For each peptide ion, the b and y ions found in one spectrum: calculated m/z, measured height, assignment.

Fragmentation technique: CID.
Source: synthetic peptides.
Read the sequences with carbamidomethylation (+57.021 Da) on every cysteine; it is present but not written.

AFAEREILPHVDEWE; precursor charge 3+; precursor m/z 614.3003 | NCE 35
m/z: 219.113 Int.: 11 [b2];
m/z: 288.150 Int.: 3 [b5++];
m/z: 290.150 Int.: 4 [b3];
m/z: 334.140 Int.: 37 [y2];
m/z: 352.672 Int.: 4 [b6++];
m/z: 407.672 Int.: 3 [y6++];
m/z: 409.214 Int.: 18 [b7++];
m/z: 419.193 Int.: 2 [b4];
m/z: 456.198 Int.: 20 [y7++];
m/z: 463.182 Int.: 8 [y3];
m/z: 465.756 Int.: 39 [b8++];
m/z: 512.740 Int.: 18 [y8++];
m/z: 514.282 Int.: 6 [b9++];
m/z: 575.294 Int.: 11 [b5];
m/z: 578.209 Int.: 27 [y4];
m/z: 582.812 Int.: 17 [b10++];
m/z: 632.346 Int.: 11 [b11++];
m/z: 633.804 Int.: 9 [y10++];
m/z: 677.278 Int.: 6 [y5];
m/z: 689.859 Int.: 54 [b12++];
m/z: 704.336 Int.: 12 [b6];
m/z: 711.854 Int.: 9 [y11++];
m/z: 754.381 Int.: 252 [b13++];
m/z: 776.376 Int.: 16 [y12++];
m/z: 811.894 Int.: 87 [y13++];
m/z: 814.337 Int.: 7 [y6];
m/z: 817.420 Int.: 25 [b7];
m/z: 847.420 Int.: 1000 [b14++];
m/z: 885.428 Int.: 11 [y14++];
m/z: 911.389 Int.: 47 [y7];
m/z: 930.504 Int.: 30 [b8];
m/z: 1024.473 Int.: 22 [y8];
m/z: 1027.557 Int.: 2 [b9];
m/z: 1137.557 Int.: 1 [y9];
m/z: 1164.616 Int.: 1 [b10];
m/z: 1263.684 Int.: 1 [b11];
m/z: 1266.600 Int.: 1 [y10];
m/z: 1378.711 Int.: 1 [b12];
m/z: 1507.754 Int.: 1 [b13]

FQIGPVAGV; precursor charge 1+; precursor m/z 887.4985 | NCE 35
m/z: 276.134 Int.: 16 [b2];
m/z: 345.213 Int.: 5 [y4];
m/z: 389.218 Int.: 16 [b3];
m/z: 442.266 Int.: 305 [y5];
m/z: 446.240 Int.: 22 [b4];
m/z: 499.287 Int.: 542 [y6];
m/z: 543.293 Int.: 43 [b5];
m/z: 612.372 Int.: 814 [y7];
m/z: 642.361 Int.: 506 [b6];
m/z: 713.398 Int.: 1000 [b7];
m/z: 740.430 Int.: 13 [y8];
m/z: 770.420 Int.: 291 [b8]

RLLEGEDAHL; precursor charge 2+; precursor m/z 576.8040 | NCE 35
m/z: 269.161 Int.: 167 [y2];
m/z: 270.192 Int.: 26 [b2];
m/z: 285.174 Int.: 1 [b5++];
m/z: 321.148 Int.: 1 [y6++];
m/z: 340.198 Int.: 330 [y3];
m/z: 349.695 Int.: 2 [b6++];
m/z: 383.277 Int.: 32 [b3];
m/z: 385.669 Int.: 1 [y7++];
m/z: 407.209 Int.: 11 [b7++];
m/z: 442.727 Int.: 9 [b8++];
m/z: 455.225 Int.: 67 [y4];
m/z: 498.753 Int.: 3 [y9++];
m/z: 569.341 Int.: 11 [b5];
m/z: 584.267 Int.: 2 [y5];
m/z: 641.289 Int.: 74 [y6];
m/z: 698.383 Int.: 107 [b6];
m/z: 770.332 Int.: 15 [y7];
m/z: 813.410 Int.: 994 [b7];
m/z: 883.416 Int.: 20 [y8];
m/z: 884.447 Int.: 1000 [b8];
m/z: 996.500 Int.: 15 [y9];
m/z: 1021.506 Int.: 19 [b9]

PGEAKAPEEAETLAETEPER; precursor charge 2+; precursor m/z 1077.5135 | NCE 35
m/z: 304.162 Int.: 1 [y2];
m/z: 355.161 Int.: 75 [b4];
m/z: 401.214 Int.: 68 [y3];
m/z: 483.256 Int.: 117 [b5];
m/z: 530.257 Int.: 24 [y4];
m/z: 554.293 Int.: 111 [b6];
m/z: 555.259 Int.: 29 [b11++];
m/z: 587.783 Int.: 3 [y10++];
m/z: 623.302 Int.: 1 [y11++];
m/z: 631.305 Int.: 65 [y5];
m/z: 651.346 Int.: 8 [b7];
m/z: 662.325 Int.: 1 [b13++];
m/z: 697.844 Int.: 6 [b14++];
m/z: 752.344 Int.: 10 [y13++];
m/z: 760.347 Int.: 48 [y6];
m/z: 762.365 Int.: 5 [b15++];
m/z: 780.389 Int.: 31 [b8];
m/z: 800.870 Int.: 6 [y14++];
m/z: 831.384 Int.: 104 [y7];
m/z: 836.389 Int.: 16 [y15++];
m/z: 877.410 Int.: 4 [b17++];
m/z: 900.437 Int.: 63 [y16++];
m/z: 909.431 Int.: 53 [b9];
m/z: 925.936 Int.: 2 [b18++];
m/z: 935.955 Int.: 150 [y17++];
m/z: 944.468 Int.: 51 [y8];
m/z: 980.468 Int.: 39 [b10];
m/z: 990.458 Int.: 8 [b19++];
m/z: 1000.476 Int.: 13 [y18++];
m/z: 1028.987 Int.: 18 [y19++];
m/z: 1045.516 Int.: 211 [y9];
m/z: 1109.511 Int.: 51 [b11];
m/z: 1174.559 Int.: 60 [y10];
m/z: 1210.559 Int.: 16 [b12];
m/z: 1245.596 Int.: 120 [y11];
m/z: 1323.643 Int.: 62 [b13];
m/z: 1374.638 Int.: 75 [y12];
m/z: 1394.680 Int.: 59 [b14];
m/z: 1503.681 Int.: 34 [y13];
m/z: 1523.722 Int.: 43 [b15];
m/z: 1600.734 Int.: 1000 [y14];
m/z: 1624.770 Int.: 9 [b16];
m/z: 1671.771 Int.: 331 [y15];
m/z: 1753.813 Int.: 70 [b17];
m/z: 1799.866 Int.: 27 [y16];
m/z: 1870.903 Int.: 3 [y17]

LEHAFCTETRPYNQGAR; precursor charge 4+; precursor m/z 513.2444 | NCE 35
m/z: 152.092 Int.: 3 [y3++];
m/z: 175.119 Int.: 46 [y1];
m/z: 216.122 Int.: 15 [y4++];
m/z: 226.119 Int.: 75 [b4++];
m/z: 243.134 Int.: 68 [b2];
m/z: 246.156 Int.: 42 [y2];
m/z: 273.143 Int.: 15 [y5++];
m/z: 299.653 Int.: 65 [b5++];
m/z: 303.178 Int.: 353 [y3];
m/z: 321.170 Int.: 21 [y8+++];
m/z: 354.853 Int.: 114 [y9+++];
m/z: 379.668 Int.: 289 [b6++];
m/z: 380.193 Int.: 289 [b3];
m/z: 403.201 Int.: 35 [y7++];
m/z: 430.192 Int.: 133 [b7++];
m/z: 431.236 Int.: 263 [y4];
m/z: 431.550 Int.: 263 [y11+++];
m/z: 451.230 Int.: 116 [b4];
m/z: 494.713 Int.: 238 [b8++];
m/z: 502.566 Int.: 105 [b12+++];
m/z: 531.776 Int.: 719 [y9++];
m/z: 540.581 Int.: 220 [b13+++];
m/z: 545.237 Int.: 56 [b9++];
m/z: 545.279 Int.: 56 [y5];
m/z: 557.595 Int.: 14 [y14+++];
m/z: 583.267 Int.: 322 [b14+++];
m/z: 596.297 Int.: 801 [y10++];
m/z: 598.298 Int.: 152 [b5];
m/z: 602.274 Int.: 21 [b15+++];
m/z: 603.281 Int.: 94 [y15+++];
m/z: 623.288 Int.: 74 [b10++];
m/z: 646.295 Int.: 41 [y16+++];
m/z: 646.821 Int.: 1000 [y11++];
m/z: 708.342 Int.: 8 [y6];
m/z: 726.836 Int.: 83 [y12++];
m/z: 753.346 Int.: 99 [b12++];
m/z: 758.329 Int.: 90 [b6];
m/z: 800.370 Int.: 15 [y13++];
m/z: 805.395 Int.: 36 [y7];
m/z: 810.367 Int.: 156 [b13++];
m/z: 835.889 Int.: 11 [y14++];
m/z: 859.377 Int.: 45 [b7];
m/z: 874.396 Int.: 6 [b14++];
m/z: 904.418 Int.: 7 [y15++];
m/z: 938.426 Int.: 5 [b16++];
m/z: 988.419 Int.: 4 [b8];
m/z: 1245.568 Int.: 2 [b10]

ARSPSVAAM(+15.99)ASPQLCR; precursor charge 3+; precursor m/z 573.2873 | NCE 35
m/z: 175.119 Int.: 38 [y1];
m/z: 228.146 Int.: 11 [b2];
m/z: 250.135 Int.: 1 [b5++];
m/z: 288.650 Int.: 3 [y4++];
m/z: 315.178 Int.: 12 [b3];
m/z: 335.150 Int.: 113 [y2];
m/z: 335.188 Int.: 113 [b7++];
m/z: 337.176 Int.: 297 [y5++];
m/z: 370.706 Int.: 124 [b8++];
m/z: 380.692 Int.: 145 [y6++];
m/z: 412.230 Int.: 25 [b4];
m/z: 416.211 Int.: 40 [y7++];
m/z: 444.224 Int.: 241 [b9++];
m/z: 448.234 Int.: 108 [y3];
m/z: 479.742 Int.: 537 [b10++];
m/z: 489.728 Int.: 95 [y8++];
m/z: 499.262 Int.: 30 [b5];
m/z: 523.258 Int.: 1000 [b11++];
m/z: 525.247 Int.: 125 [y9++];
m/z: 576.292 Int.: 8 [y4];
m/z: 598.331 Int.: 64 [b6];
m/z: 610.300 Int.: 10 [y11++];
m/z: 635.814 Int.: 87 [b13++];
m/z: 653.816 Int.: 4 [y12++];
m/z: 669.368 Int.: 128 [b7];
m/z: 673.345 Int.: 812 [y5];
m/z: 692.356 Int.: 159 [b14++];
m/z: 702.342 Int.: 15 [y13++];
m/z: 740.405 Int.: 141 [b8];
m/z: 745.858 Int.: 16 [y14++];
m/z: 760.377 Int.: 370 [y6];
m/z: 772.371 Int.: 205 [b15++];
m/z: 831.414 Int.: 186 [y7];
m/z: 887.440 Int.: 58 [b9];
m/z: 958.477 Int.: 60 [b10];
m/z: 978.450 Int.: 40 [y8];
m/z: 1045.510 Int.: 72 [b11];
m/z: 1049.487 Int.: 8 [y9];
m/z: 1120.524 Int.: 2 [y10];
m/z: 1270.621 Int.: 1 [b13]

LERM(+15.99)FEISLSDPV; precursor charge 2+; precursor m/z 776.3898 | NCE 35
m/z: 243.134 Int.: 2 [b2];
m/z: 330.166 Int.: 91 [y3];
m/z: 399.235 Int.: 16 [b3];
m/z: 411.694 Int.: 1 [b6++];
m/z: 417.198 Int.: 52 [y4];
m/z: 468.236 Int.: 2 [b7++];
m/z: 511.752 Int.: 29 [b8++];
m/z: 530.282 Int.: 70 [y5];
m/z: 546.270 Int.: 24 [b4];
m/z: 568.294 Int.: 38 [b9++];
m/z: 617.314 Int.: 295 [y6];
m/z: 655.326 Int.: 17 [y11++];
m/z: 669.324 Int.: 343 [b11++];
m/z: 693.339 Int.: 51 [b5];
m/z: 717.850 Int.: 145 [b12++];
m/z: 719.848 Int.: 5 [y12++];
m/z: 730.398 Int.: 90 [y7];
m/z: 822.381 Int.: 135 [b6];
m/z: 859.441 Int.: 20 [y8];
m/z: 935.466 Int.: 647 [b7];
m/z: 1006.509 Int.: 9 [y9];
m/z: 1022.498 Int.: 153 [b8];
m/z: 1135.582 Int.: 344 [b9];
m/z: 1153.545 Int.: 7 [y10];
m/z: 1222.614 Int.: 214 [b10];
m/z: 1309.646 Int.: 13 [y11];
m/z: 1337.641 Int.: 1000 [b11];
m/z: 1434.693 Int.: 1 [b12]

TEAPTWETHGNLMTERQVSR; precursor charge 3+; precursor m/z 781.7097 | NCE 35
m/z: 231.098 Int.: 102 [b2];
m/z: 245.143 Int.: 15 [y4++];
m/z: 262.151 Int.: 7 [y2];
m/z: 302.135 Int.: 128 [b3];
m/z: 323.193 Int.: 83 [y5++];
m/z: 361.219 Int.: 24 [y3];
m/z: 399.187 Int.: 14 [b4];
m/z: 438.238 Int.: 44 [y7++];
m/z: 489.278 Int.: 31 [y4];
m/z: 500.235 Int.: 29 [b5];
m/z: 503.759 Int.: 62 [y8++];
m/z: 527.235 Int.: 20 [b9++];
m/z: 560.301 Int.: 34 [y9++];
m/z: 617.322 Int.: 65 [y10++];
m/z: 645.833 Int.: 368 [y11++];
m/z: 669.310 Int.: 92 [b12++];
m/z: 686.314 Int.: 104 [b6];
m/z: 714.362 Int.: 483 [y12++];
m/z: 764.886 Int.: 867 [y13++];
m/z: 774.422 Int.: 33 [y6];
m/z: 785.354 Int.: 1 [b14++];
m/z: 815.357 Int.: 54 [b7];
m/z: 829.407 Int.: 1000 [y14++];
m/z: 849.875 Int.: 19 [b15++];
m/z: 875.469 Int.: 7 [y7];
m/z: 916.405 Int.: 30 [b8];
m/z: 922.447 Int.: 768 [y15++];
m/z: 991.955 Int.: 27 [b17++];
m/z: 1041.489 Int.: 22 [b18++];
m/z: 1053.464 Int.: 53 [b9];
m/z: 1085.005 Int.: 68 [b19++];
m/z: 1110.485 Int.: 146 [b10];
m/z: 1119.594 Int.: 6 [y9];
m/z: 1224.528 Int.: 5 [b11];
m/z: 1290.658 Int.: 12 [y11];
m/z: 1337.612 Int.: 10 [b12];
m/z: 1468.653 Int.: 12 [b13];
m/z: 1698.743 Int.: 7 [b15]

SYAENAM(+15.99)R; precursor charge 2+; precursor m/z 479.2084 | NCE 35
m/z: 175.119 Int.: 49 [y1];
m/z: 251.103 Int.: 374 [b2];
m/z: 254.121 Int.: 1 [y4++];
m/z: 318.642 Int.: 10 [y5++];
m/z: 322.140 Int.: 227 [b3];
m/z: 322.154 Int.: 227 [y2];
m/z: 354.161 Int.: 149 [y6++];
m/z: 393.191 Int.: 82 [y3];
m/z: 435.692 Int.: 63 [y7++];
m/z: 451.182 Int.: 120 [b4];
m/z: 507.234 Int.: 188 [y4];
m/z: 565.225 Int.: 33 [b5];
m/z: 636.262 Int.: 315 [b6];
m/z: 636.277 Int.: 315 [y5];
m/z: 707.314 Int.: 1000 [y6];
m/z: 783.298 Int.: 38 [b7];
m/z: 870.377 Int.: 2 [y7]

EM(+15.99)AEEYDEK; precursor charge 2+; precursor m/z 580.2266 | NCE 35
m/z: 276.155 Int.: 142 [y2];
m/z: 277.085 Int.: 59 [b2];
m/z: 342.148 Int.: 1 [y5++];
m/z: 348.122 Int.: 18 [b3];
m/z: 391.182 Int.: 419 [y3];
m/z: 406.669 Int.: 1 [y6++];
m/z: 442.188 Int.: 37 [y7++];
m/z: 477.165 Int.: 16 [b4];
m/z: 515.705 Int.: 44 [y8++];
m/z: 554.246 Int.: 820 [y4];
m/z: 606.208 Int.: 16 [b5];
m/z: 683.288 Int.: 1000 [y5];
m/z: 769.271 Int.: 13 [b6];
m/z: 812.331 Int.: 348 [y6];
m/z: 883.368 Int.: 547 [y7];
m/z: 884.298 Int.: 286 [b7];
m/z: 1013.340 Int.: 14 [b8];
m/z: 1030.403 Int.: 4 [y8]

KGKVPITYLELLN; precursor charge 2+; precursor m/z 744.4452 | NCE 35
m/z: 246.145 Int.: 30 [y2];
m/z: 312.216 Int.: 21 [b6++];
m/z: 314.219 Int.: 27 [b3];
m/z: 359.229 Int.: 20 [y3];
m/z: 413.287 Int.: 221 [b4];
m/z: 444.271 Int.: 8 [b8++];
m/z: 488.271 Int.: 23 [y4];
m/z: 500.813 Int.: 37 [b9++];
m/z: 510.340 Int.: 21 [b5];
m/z: 565.334 Int.: 85 [b10++];
m/z: 601.356 Int.: 33 [y5];
m/z: 621.876 Int.: 564 [b11++];
m/z: 623.424 Int.: 155 [b6];
m/z: 651.887 Int.: 8 [y11++];
m/z: 678.419 Int.: 1000 [b12++];
m/z: 680.398 Int.: 27 [y12++];
m/z: 724.472 Int.: 72 [b7];
m/z: 764.419 Int.: 17 [y6];
m/z: 865.467 Int.: 46 [y7];
m/z: 887.535 Int.: 95 [b8];
m/z: 978.551 Int.: 21 [y8];
m/z: 1000.619 Int.: 127 [b9];
m/z: 1075.603 Int.: 126 [y9];
m/z: 1129.662 Int.: 148 [b10];
m/z: 1174.672 Int.: 14 [y10];
m/z: 1242.746 Int.: 194 [b11];
m/z: 1302.767 Int.: 6 [y11];
m/z: 1355.830 Int.: 37 [b12];
m/z: 1359.788 Int.: 38 [y12]

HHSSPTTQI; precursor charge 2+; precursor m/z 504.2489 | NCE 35
m/z: 225.098 Int.: 10 [b4++];
m/z: 260.160 Int.: 102 [y2];
m/z: 275.125 Int.: 65 [b2];
m/z: 324.148 Int.: 26 [b6++];
m/z: 361.208 Int.: 78 [y3];
m/z: 362.157 Int.: 28 [b3];
m/z: 374.672 Int.: 72 [b7++];
m/z: 435.719 Int.: 8 [y8++];
m/z: 438.702 Int.: 1000 [b8++];
m/z: 449.189 Int.: 139 [b4];
m/z: 546.242 Int.: 5 [b5];
m/z: 559.309 Int.: 161 [y5];
m/z: 646.341 Int.: 21 [y6];
m/z: 647.290 Int.: 138 [b6];
m/z: 733.373 Int.: 22 [y7];
m/z: 748.337 Int.: 296 [b7];
m/z: 876.396 Int.: 53 [b8]

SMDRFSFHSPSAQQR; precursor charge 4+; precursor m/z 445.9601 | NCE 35
m/z: 152.092 Int.: 5 [y2++];
m/z: 175.119 Int.: 48 [y1];
m/z: 216.122 Int.: 33 [y3++];
m/z: 219.080 Int.: 59 [b2];
m/z: 245.608 Int.: 10 [b4++];
m/z: 251.640 Int.: 44 [y4++];
m/z: 295.156 Int.: 5 [y5++];
m/z: 303.178 Int.: 177 [y2];
m/z: 304.155 Int.: 35 [y8+++];
m/z: 319.142 Int.: 9 [b5++];
m/z: 334.107 Int.: 13 [b3];
m/z: 343.683 Int.: 48 [y6++];
m/z: 353.177 Int.: 30 [y9+++];
m/z: 362.658 Int.: 16 [b6++];
m/z: 365.827 Int.: 22 [b9+++];
m/z: 382.188 Int.: 42 [y10+++];
m/z: 387.199 Int.: 24 [y7++];
m/z: 398.178 Int.: 26 [b10+++];
m/z: 427.189 Int.: 156 [b11+++];
m/z: 431.211 Int.: 248 [y11+++];
m/z: 431.236 Int.: 248 [y3];
m/z: 450.868 Int.: 38 [b12+++];
m/z: 483.244 Int.: 23 [y12+++];
m/z: 490.208 Int.: 21 [b4];
m/z: 493.554 Int.: 58 [b13+++];
m/z: 502.273 Int.: 159 [y4];
m/z: 521.587 Int.: 1000 [y13+++];
m/z: 529.262 Int.: 30 [y9++];
m/z: 548.237 Int.: 78 [b9++];
m/z: 565.267 Int.: 135 [y14+++];
m/z: 572.778 Int.: 52 [y10++];
m/z: 589.305 Int.: 42 [y5];
m/z: 637.276 Int.: 5 [b5];
m/z: 640.280 Int.: 175 [b11++];
m/z: 646.313 Int.: 10 [y11++];
m/z: 675.798 Int.: 121 [b12++];
m/z: 686.358 Int.: 12 [y6];
m/z: 739.828 Int.: 5 [b13++];
m/z: 773.390 Int.: 1 [y7];
m/z: 871.377 Int.: 4 [b7];
m/z: 910.449 Int.: 1 [y8];
m/z: 1008.436 Int.: 1 [b8];
m/z: 1095.468 Int.: 1 [b9]

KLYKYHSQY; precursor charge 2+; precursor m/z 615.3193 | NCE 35
m/z: 182.081 Int.: 9 [y1];
m/z: 242.186 Int.: 62 [b2];
m/z: 310.140 Int.: 32 [y2];
m/z: 349.151 Int.: 2 [y5++];
m/z: 397.172 Int.: 76 [y3];
m/z: 405.250 Int.: 81 [b3];
m/z: 413.198 Int.: 18 [y6++];
m/z: 417.237 Int.: 9 [b6++];
m/z: 460.753 Int.: 30 [b7++];
m/z: 494.730 Int.: 66 [y7++];
m/z: 524.782 Int.: 1000 [b8++];
m/z: 533.345 Int.: 212 [b4];
m/z: 534.231 Int.: 275 [y4];
m/z: 551.272 Int.: 241 [y8++];
m/z: 696.408 Int.: 72 [b5];
m/z: 697.294 Int.: 216 [y5];
m/z: 825.389 Int.: 143 [y6];
m/z: 833.467 Int.: 236 [b6];
m/z: 920.499 Int.: 158 [b7];
m/z: 988.452 Int.: 402 [y7];
m/z: 1048.557 Int.: 11 [b8];
m/z: 1101.536 Int.: 272 [y8]